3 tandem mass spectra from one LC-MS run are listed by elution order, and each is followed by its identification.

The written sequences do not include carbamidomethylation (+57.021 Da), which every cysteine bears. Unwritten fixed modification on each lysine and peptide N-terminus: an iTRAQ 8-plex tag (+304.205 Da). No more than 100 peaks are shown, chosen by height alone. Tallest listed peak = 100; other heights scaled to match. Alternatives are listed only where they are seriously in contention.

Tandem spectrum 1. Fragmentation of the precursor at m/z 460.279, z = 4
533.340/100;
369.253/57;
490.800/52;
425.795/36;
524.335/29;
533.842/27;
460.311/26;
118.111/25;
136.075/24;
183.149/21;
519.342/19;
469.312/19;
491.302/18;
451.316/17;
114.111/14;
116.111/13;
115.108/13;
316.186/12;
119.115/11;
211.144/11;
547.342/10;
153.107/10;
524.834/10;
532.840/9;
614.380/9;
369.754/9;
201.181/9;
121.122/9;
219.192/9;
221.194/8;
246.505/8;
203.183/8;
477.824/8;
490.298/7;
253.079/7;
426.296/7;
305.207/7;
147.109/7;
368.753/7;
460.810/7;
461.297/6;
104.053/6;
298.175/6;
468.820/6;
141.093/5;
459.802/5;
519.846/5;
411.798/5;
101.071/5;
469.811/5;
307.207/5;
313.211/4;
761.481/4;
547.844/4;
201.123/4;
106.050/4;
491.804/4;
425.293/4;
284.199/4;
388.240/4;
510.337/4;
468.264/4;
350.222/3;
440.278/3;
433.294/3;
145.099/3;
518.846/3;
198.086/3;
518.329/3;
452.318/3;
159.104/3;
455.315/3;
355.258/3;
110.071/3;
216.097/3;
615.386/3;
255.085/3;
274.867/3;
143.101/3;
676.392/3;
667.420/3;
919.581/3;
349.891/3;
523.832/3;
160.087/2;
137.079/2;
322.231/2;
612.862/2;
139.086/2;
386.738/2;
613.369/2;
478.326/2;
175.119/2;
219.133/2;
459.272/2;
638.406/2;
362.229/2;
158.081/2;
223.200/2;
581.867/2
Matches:
- KGADIMYK 99%
Ions assigned:
| m/z | ion |
|---|---|
| 104.053 | imm M |
| 114.111 | reporter |
| 115.108 | reporter |
| 116.111 | reporter |
| 118.111 | reporter |
| 119.115 | reporter |
| 121.122 | reporter |
| 136.075 | imm Y |
| 137.079 | imm Y isotope |
| 451.316 | y1 |
| 452.318 | y1 isotope |
| 490.800 | b4++ |
| 491.302 | b4++ isotope |
| 491.804 | b4++ 2nd isotope |
| 547.342 | b5++ |
| 547.844 | b5++ isotope |
| 612.862 | b6++ |
| 613.369 | prec+++ |
| 614.380 | y2 |
| 615.386 | y2 isotope |

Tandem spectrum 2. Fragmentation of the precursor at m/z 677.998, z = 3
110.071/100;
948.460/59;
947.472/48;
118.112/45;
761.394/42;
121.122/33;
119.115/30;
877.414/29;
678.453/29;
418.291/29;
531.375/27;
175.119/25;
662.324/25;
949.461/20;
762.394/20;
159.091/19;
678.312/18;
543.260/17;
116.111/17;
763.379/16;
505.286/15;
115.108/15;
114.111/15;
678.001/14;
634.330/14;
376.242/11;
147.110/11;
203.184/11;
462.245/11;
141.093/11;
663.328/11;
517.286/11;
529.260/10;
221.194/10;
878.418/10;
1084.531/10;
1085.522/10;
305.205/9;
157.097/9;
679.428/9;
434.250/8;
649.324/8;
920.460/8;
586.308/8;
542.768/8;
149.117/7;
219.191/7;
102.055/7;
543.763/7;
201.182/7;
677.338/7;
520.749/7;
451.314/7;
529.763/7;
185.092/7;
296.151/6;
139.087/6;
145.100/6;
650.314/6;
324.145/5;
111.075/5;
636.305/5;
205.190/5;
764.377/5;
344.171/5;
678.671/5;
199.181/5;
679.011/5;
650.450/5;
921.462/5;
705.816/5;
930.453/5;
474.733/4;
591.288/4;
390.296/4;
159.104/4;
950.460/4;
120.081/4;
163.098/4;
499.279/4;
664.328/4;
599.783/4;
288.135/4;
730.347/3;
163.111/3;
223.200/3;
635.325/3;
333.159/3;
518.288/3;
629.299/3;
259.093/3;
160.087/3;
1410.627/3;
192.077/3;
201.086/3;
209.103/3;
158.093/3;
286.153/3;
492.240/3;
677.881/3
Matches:
- AEEENAHWVAETWR 99%
Ions assigned:
| m/z | ion |
|---|---|
| 102.055 | imm E |
| 110.071 | imm H |
| 111.075 | imm H isotope |
| 114.111 | reporter |
| 115.108 | reporter |
| 116.111 | reporter |
| 118.112 | reporter |
| 119.115 | reporter |
| 121.122 | reporter |
| 158.093 | y1-NH3 |
| 159.091 | imm W |
| 175.119 | y1 |
| 201.086 | int AE |
| 209.103 | int AH |
| 259.093 | int EE |
| 286.153 | int WV |
| 288.135 | int TW |
| 296.151 | y4++ |
| 324.145 | int HW |
| 344.171 | y2-NH3 |
| 376.242 | b1 |
| 462.245 | y3 |
| 505.286 | b2 |
| 542.768 | y8++ |
| 543.260 | b7++ |
| 543.763 | b7++ isotope |
| 591.288 | y4 |
| 634.330 | b3 |
| 636.305 | b8++ |
| 662.324 | y5 |
| 663.328 | y5 isotope |
| 664.328 | y5 2nd isotope |
| 678.001 | prec+++ |
| 761.394 | y6 |
| 762.394 | y6 isotope |
| 763.379 | b4 |
| 764.377 | b4 isotope |
| 877.414 | b5 |
| 878.418 | b5 isotope |
| 920.460 | a6 |
| 921.462 | a6 isotope |
| 930.453 | b6-H2O |
| 947.472 | y7 |
| 948.460 | b6 |
| 949.461 | b6 isotope |
| 950.460 | b6 2nd isotope |
| 1084.531 | y8 |

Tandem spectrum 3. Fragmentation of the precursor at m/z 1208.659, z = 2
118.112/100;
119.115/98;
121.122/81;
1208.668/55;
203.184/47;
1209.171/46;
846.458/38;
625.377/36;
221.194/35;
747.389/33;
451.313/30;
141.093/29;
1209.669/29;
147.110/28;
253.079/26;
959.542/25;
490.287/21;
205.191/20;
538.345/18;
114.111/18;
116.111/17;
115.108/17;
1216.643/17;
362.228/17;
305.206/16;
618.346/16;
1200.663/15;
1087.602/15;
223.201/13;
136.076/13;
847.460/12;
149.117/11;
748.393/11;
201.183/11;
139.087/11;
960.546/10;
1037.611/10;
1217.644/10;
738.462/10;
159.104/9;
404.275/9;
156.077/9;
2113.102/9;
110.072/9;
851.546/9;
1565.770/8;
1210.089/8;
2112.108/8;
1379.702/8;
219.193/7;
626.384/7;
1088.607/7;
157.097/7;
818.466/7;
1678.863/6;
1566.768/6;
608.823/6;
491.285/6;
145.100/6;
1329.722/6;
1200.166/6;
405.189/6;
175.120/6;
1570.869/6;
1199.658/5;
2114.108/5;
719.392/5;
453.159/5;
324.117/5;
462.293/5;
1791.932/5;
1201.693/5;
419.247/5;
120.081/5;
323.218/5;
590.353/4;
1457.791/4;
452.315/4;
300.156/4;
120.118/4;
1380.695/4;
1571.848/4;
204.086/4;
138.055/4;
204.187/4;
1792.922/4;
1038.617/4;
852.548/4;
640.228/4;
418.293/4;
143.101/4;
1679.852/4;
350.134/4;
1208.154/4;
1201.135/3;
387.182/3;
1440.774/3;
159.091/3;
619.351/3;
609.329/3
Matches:
- GQQEVLQEYGELISSK 99%
Ions assigned:
| m/z | ion |
|---|---|
| 114.111 | reporter |
| 115.108 | reporter |
| 116.111 | reporter |
| 118.112 | reporter |
| 119.115 | reporter |
| 120.118 | reporter |
| 121.122 | reporter |
| 136.076 | imm Y |
| 300.156 | int GEL |
| 350.134 | int EYG |
| 362.228 | b1 |
| 451.313 | y1 |
| 452.315 | y1 isotope |
| 462.293 | a2 |
| 490.287 | b2 |
| 538.345 | y2 |
| 590.353 | a3 |
| 618.346 | b3 |
| 619.351 | b3 isotope |
| 625.377 | y3 |
| 626.384 | y3 isotope |
| 719.392 | a4 |
| 738.462 | y4 |
| 747.389 | b4 |
| 748.393 | b4 isotope |
| 818.466 | a5 |
| 846.458 | b5 |
| 847.460 | b5 isotope |
| 851.546 | y5 |
| 852.548 | y5 isotope |
| 959.542 | b6 |
| 960.546 | b6 isotope |
| 1037.611 | y7 |
| 1038.617 | y7 isotope |
| 1087.602 | b7 |
| 1088.607 | b7 isotope |
| 1199.658 | prec-H2O++ |
| 1200.166 | prec-H2O++ isotope |
| 1200.663 | y8 |
| 1216.643 | b8 |
| 1217.644 | b8 isotope |
| 1329.722 | y9 |
| 1379.702 | b9 |
| 1380.695 | b9 isotope |
| 1457.791 | y10 |
| 1565.770 | b11 |
| 1566.768 | b11 isotope |
| 1570.869 | y11 |
| 1678.863 | b12 |
| 1679.852 | b12 isotope |
| 1791.932 | b13 |
| 1792.922 | b13 isotope |

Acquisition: The sample material stems from Penaeus vannamei. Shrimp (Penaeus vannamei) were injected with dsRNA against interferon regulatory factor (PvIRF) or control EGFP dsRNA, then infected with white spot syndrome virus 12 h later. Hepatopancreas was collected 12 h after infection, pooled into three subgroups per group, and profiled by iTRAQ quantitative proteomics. Recorded for this sample: material: hepatopancreas; treatment: white spot syndrome virus infection; time: 12 h post infection. Enzyme: trypsin. Spectra were acquired on Q Exactive HF.